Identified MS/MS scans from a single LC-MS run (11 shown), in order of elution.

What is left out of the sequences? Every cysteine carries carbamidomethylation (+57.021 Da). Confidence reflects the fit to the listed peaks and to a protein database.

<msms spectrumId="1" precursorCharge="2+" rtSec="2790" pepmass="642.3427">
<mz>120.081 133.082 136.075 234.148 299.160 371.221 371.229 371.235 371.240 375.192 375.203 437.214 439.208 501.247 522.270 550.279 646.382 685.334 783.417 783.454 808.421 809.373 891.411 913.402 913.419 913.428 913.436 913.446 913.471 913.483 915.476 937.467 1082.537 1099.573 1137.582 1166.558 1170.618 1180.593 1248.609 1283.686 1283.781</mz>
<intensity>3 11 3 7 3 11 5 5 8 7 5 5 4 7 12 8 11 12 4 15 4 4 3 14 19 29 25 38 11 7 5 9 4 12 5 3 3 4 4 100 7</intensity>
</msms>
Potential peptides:
1. LANAMHAVELSK, very likely
Mods: none | Elemental formula: C55H94N16O17S | Calculated monoisotopic mass: 1282.6704 Da | Share of listed intensity explained: 40% | Stretches of unproven order: N3-M5, A7-V8
Fragment matches: y(2) 234.148; b(5) 501.247; y(10)^2 550.279; y(6) 646.382; y(7) 783.454; b(8) 808.421; b(9) 937.467; y(10)-17 1082.537; y(10) 1099.573; b(11) 1137.582; y(11) 1170.618; precursor 1283.686

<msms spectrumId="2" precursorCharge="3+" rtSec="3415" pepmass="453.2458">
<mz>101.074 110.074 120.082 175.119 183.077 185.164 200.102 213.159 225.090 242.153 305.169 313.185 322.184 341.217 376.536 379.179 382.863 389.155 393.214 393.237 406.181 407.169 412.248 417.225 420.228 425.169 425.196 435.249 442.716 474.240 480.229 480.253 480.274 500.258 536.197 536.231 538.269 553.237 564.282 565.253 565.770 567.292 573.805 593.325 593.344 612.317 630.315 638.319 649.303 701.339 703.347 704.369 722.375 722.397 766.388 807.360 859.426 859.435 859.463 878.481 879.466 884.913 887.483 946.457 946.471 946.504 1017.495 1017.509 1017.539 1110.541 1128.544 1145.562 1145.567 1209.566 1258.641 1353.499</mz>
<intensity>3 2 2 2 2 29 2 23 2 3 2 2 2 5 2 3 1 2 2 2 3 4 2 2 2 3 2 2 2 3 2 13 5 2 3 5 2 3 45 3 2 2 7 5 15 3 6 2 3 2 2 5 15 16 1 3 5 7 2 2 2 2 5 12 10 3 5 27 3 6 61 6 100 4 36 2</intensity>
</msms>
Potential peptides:
1. VLQASHELSAFR, near certain
Mods: none | Elemental formula: C60H96N18O18 | Calculated monoisotopic mass: 1356.7150 Da | Share of listed intensity explained: 69% | Stretches of unproven order: S9-A10
Fragment matches: immonium F 120.082; y(1) 175.119; a(2) 185.164; int. QA 200.102; b(2) 213.159; int. LQA 313.185; y(2) 322.184; b(3) 341.217; b(4) 412.248; y(4) 480.253; y(9)-18^2 500.258; y(10)-18^2 564.282; y(5) 593.344; y(6)-18 704.369; y(6) 722.375; y(7) 859.435; b(8) 878.481; y(8) 946.471; y(9) 1017.509; y(10)-17 1128.544; y(10) 1145.567; y(11) 1258.641

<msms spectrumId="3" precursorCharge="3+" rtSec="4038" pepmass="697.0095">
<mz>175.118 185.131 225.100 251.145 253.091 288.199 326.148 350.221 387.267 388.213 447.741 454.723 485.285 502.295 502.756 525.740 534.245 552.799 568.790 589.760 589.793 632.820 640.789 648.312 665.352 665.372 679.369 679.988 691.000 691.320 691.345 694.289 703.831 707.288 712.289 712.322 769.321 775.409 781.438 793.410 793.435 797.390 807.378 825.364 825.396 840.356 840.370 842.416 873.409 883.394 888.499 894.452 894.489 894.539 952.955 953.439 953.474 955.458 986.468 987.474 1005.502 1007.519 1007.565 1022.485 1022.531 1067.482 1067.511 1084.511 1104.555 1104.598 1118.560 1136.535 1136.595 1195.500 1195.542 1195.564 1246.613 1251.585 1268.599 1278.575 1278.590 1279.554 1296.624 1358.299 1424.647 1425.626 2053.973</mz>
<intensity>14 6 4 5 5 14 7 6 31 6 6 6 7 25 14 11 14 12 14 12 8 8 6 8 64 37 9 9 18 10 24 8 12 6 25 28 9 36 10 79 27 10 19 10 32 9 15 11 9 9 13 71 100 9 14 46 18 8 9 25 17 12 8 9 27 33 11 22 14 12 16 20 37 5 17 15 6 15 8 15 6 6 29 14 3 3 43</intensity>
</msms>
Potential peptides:
1. LAMDHGSIQNQTQYDVLR, near certain
Mods: none | Elemental formula: C88H141N27O30S | Calculated monoisotopic mass: 2088.0058 Da | Share of listed intensity explained: 53% | Stretches of unproven order: L1-A2, M3-S7
Fragment matches: y(1) 175.118; b(2) 185.131; int. DH 253.091; y(2) 288.199; y(3) 387.267; y(6)-18^2 388.213; y(7)^2 447.741; y(4) 502.295; y(8)-18^2 502.756; b(10)-17^2 525.740; b(10)^2 534.245; y(9)^2 568.790; b(11)-17^2 589.760; y(10)^2 632.820; y(5) 665.352; precursor-18^3 691.000; precursor-17^3 691.345; b(7)-18 694.289; b(13)-18^2 703.831; b(7) 712.322; y(6)-18 775.409; y(6) 793.410; a(8) 797.390; b(8)-18 807.378; b(8) 825.396; y(7) 894.452; y(16)^2 952.955; b(9) 953.439; y(8)-17 1005.502; y(8) 1022.531; b(10) 1067.482; y(9)-18 1118.560; b(11) 1195.542; y(10)-18 1246.613; a(12) 1268.599; b(12)-18 1278.590; b(12)-17 1279.554; b(12) 1296.624; b(13) 1424.647

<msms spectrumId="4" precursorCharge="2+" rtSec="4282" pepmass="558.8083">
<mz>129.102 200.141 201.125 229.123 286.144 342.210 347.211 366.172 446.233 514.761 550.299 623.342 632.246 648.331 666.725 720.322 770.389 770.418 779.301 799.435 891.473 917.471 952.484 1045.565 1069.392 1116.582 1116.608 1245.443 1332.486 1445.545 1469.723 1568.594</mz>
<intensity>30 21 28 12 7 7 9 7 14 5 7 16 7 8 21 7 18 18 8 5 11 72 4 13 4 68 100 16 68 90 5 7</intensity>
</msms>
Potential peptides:
1. AKFFAYELK, near certain
Mods: none | Elemental formula: C56H81N11O13 | Calculated monoisotopic mass: 1115.6015 Da | Share of listed intensity explained: 40% | Stretches of unproven order: A5-K9
Fragment matches: y(1)-18 129.102; b(2) 200.141; b(3) 347.211; precursor-17^2 550.299; y(5) 623.342; y(6) 770.418; y(7) 917.471; b(8)-18 952.484; y(8) 1045.565; precursor 1116.608

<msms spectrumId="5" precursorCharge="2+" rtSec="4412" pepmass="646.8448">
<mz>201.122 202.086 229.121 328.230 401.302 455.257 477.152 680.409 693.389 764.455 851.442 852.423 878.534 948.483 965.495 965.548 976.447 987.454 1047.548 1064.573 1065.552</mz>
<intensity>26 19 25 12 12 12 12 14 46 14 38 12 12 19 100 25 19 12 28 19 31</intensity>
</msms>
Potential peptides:
1. EVVNSAYEIIR, very likely
Mods: none | Elemental formula: C57H93N15O19 | Calculated monoisotopic mass: 1291.6772 Da | Share of listed intensity explained: 52% | Stretches of unproven order: E1-V2, N4-A6, Y7-R11
Fragment matches: a(2) 201.122; b(2) 229.121; y(5) 693.389; y(8)-17 948.483; y(8) 965.495; y(9)-17 1047.548; y(9) 1064.573

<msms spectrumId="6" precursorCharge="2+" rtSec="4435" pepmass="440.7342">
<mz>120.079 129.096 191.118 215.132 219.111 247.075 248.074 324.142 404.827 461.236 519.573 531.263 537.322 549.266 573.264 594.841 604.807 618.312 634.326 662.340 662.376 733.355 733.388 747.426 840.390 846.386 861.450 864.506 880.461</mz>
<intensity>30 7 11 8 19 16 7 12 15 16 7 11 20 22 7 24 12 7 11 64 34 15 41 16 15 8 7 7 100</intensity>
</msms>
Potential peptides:
1. FALELCK, very likely
Mods: only the fixed ones | Elemental formula: C40H65N9O11S | Calculated monoisotopic mass: 879.4524 Da | Share of listed intensity explained: 44% | Stretches of unproven order: L5-K7
Fragment matches: immonium F 120.079; a(2) 191.118; b(2) 219.111; b(4) 461.236; y(4)-18 531.263; y(4) 549.266; y(6) 733.388; precursor 880.461

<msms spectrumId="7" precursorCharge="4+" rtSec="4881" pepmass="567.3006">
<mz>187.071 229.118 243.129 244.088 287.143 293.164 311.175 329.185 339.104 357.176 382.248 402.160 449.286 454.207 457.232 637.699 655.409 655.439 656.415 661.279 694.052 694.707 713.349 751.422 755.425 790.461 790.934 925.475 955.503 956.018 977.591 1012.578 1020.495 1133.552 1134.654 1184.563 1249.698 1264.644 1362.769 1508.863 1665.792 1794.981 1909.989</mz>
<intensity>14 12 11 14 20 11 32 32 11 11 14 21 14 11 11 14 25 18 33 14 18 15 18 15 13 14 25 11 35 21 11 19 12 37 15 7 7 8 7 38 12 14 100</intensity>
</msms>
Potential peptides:
1. ADGIDSQAFLHVDNKPGAALVK, very likely
Mods: none | Elemental formula: C100H160N28O32 | Calculated monoisotopic mass: 2265.1753 Da | Share of listed intensity explained: 42% | Stretches of unproven order: A1-D2, S6-Q7, F9-V12, N14-K15, P16-K22
Fragment matches: b(2) 187.071; b(3) 244.088; b(4) 357.176; int. DSQA 402.160; y(9)^2 449.286; y(7) 655.409; y(20)^3 694.052; y(15)^2 790.461; y(18)^2 955.503; y(10) 1012.578; y(14) 1508.863; y(17) 1794.981; y(18) 1909.989

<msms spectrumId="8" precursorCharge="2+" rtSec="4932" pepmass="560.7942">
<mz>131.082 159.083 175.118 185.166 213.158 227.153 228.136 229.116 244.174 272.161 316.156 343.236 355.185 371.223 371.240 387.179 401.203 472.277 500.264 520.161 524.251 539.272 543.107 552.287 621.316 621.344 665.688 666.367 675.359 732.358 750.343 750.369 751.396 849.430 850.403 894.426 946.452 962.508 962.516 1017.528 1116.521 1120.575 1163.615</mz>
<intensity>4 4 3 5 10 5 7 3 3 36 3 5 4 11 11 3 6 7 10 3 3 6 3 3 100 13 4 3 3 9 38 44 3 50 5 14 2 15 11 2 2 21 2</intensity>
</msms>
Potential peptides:
1. SALVEPFMAR, near certain
Mods: none | Elemental formula: C50H81N13O14S | Calculated monoisotopic mass: 1119.5747 Da | Share of listed intensity explained: 67% | Stretches of unproven order: S1-A2, P6-A9
Fragment matches: a(2) 131.082; y(1) 175.118; int. LV-28 185.166; int. LV 213.158; int. VE 229.116; b(3) 272.161; a(4) 343.236; b(4) 371.223; a(5) 472.277; b(5) 500.264; precursor-17^2 552.287; y(5) 621.316; y(6)-18 732.358; y(6) 750.369; y(7) 849.430; b(9) 946.452; y(8) 962.516; precursor 1120.575

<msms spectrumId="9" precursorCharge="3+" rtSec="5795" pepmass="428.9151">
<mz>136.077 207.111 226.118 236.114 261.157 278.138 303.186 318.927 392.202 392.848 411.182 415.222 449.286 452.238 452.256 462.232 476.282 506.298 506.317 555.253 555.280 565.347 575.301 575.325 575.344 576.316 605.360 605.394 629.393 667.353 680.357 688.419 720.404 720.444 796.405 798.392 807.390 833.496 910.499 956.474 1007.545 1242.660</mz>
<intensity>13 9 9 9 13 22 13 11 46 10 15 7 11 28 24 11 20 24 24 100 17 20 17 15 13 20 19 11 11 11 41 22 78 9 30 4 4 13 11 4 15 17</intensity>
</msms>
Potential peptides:
1. VHLVGVDIFTGK, very likely
Mods: none | Elemental formula: C60H97N15O16 | Calculated monoisotopic mass: 1283.7238 Da | Share of listed intensity explained: 25% | Stretches of unproven order: V1-V4, F9-K12
Fragment matches: b(6)^2 303.186; b(4) 449.286; y(4) 452.256; b(5) 506.317; y(6) 680.357; b(7) 720.404; b(8) 833.496

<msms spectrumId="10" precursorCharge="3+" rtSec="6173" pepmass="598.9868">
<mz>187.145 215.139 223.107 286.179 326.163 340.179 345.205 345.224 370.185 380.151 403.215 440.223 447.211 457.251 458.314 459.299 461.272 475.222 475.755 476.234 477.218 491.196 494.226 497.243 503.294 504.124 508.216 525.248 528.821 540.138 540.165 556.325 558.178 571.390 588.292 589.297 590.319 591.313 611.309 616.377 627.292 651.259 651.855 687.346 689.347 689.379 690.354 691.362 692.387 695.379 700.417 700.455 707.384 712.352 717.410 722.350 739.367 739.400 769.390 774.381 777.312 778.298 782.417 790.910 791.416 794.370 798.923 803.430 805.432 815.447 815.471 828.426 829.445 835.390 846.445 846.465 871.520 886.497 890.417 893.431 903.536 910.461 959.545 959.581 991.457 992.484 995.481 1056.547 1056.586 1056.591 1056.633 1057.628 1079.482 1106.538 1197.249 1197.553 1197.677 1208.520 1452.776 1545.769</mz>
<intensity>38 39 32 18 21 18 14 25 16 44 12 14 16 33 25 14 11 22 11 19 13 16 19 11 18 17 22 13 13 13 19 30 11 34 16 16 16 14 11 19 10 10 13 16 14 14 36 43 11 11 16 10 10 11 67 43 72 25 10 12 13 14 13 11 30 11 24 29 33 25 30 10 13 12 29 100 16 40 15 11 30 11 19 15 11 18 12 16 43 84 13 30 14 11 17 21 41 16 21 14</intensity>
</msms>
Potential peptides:
1. TLAGPGNQPIETLENLK, very likely
Mods: none | Elemental formula: C78H131N21O27 | Calculated monoisotopic mass: 1793.9523 Da | Share of listed intensity explained: 26% | Stretches of unproven order: T1-L2, P5-N7, L13-K17
Fragment matches: a(2) 187.145; b(2) 215.139; b(3) 286.179; b(7) 611.309; y(5) 616.377; y(6) 717.410; b(8)-17 722.350; b(8) 739.367; y(15)-17^2 782.417; y(15)^2 790.910; y(7)-17 829.445; y(7) 846.465; y(8) 959.545; y(9) 1056.591; y(13) 1452.776

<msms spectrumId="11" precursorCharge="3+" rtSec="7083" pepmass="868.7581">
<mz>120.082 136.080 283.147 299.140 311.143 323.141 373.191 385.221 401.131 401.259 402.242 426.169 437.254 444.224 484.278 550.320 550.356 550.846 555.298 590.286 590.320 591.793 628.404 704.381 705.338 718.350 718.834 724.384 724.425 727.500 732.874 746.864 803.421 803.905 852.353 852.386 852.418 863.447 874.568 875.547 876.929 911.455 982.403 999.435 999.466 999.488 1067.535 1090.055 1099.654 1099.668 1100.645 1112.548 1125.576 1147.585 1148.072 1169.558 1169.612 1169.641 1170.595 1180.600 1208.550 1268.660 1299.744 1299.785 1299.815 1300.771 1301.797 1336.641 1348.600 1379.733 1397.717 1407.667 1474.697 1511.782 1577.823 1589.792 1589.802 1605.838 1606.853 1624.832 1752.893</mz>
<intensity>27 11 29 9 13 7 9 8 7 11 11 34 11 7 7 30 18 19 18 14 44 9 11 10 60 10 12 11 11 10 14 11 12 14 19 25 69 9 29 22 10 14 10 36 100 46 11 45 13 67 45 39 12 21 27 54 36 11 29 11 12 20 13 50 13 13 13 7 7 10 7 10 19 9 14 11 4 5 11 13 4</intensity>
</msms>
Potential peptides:
1. FYDPSNQKLDQVGIFFDGMNLR, near certain
Mods: none | Elemental formula: C118H174N30O35S | Calculated monoisotopic mass: 2603.2479 Da | Share of listed intensity explained: 43% | Stretches of unproven order: F1-Y2, P4-Q7, L9-D10, G18-M19, N20-R22
Fragment matches: immonium F 120.082; a(2) 283.147; b(2) 311.143; y(3)-17 385.221; y(3) 402.242; b(3) 426.169; y(5) 590.320; y(6) 705.338; b(12)^2 718.350; b(13)^2 746.864; y(14)-18^2 803.905; b(7) 852.353; y(7) 852.418; b(15)^2 876.929; y(8) 999.466; y(19)^2 1090.055; y(9) 1112.548; y(20)^2 1147.585; y(10) 1169.558; b(10) 1208.550; y(11) 1268.660; b(11) 1336.641; b(13)-18 1474.697; y(14) 1624.832; b(15) 1752.893

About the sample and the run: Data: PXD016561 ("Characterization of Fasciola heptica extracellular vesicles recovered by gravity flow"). Taxon: Fasciola hepatica. The sample: material: extracellular vesicles from excretory-secretory products; time: adult stage, 5 h culture; extract: gravity flow dialysis isolation. Cleavage enzyme: trypsin.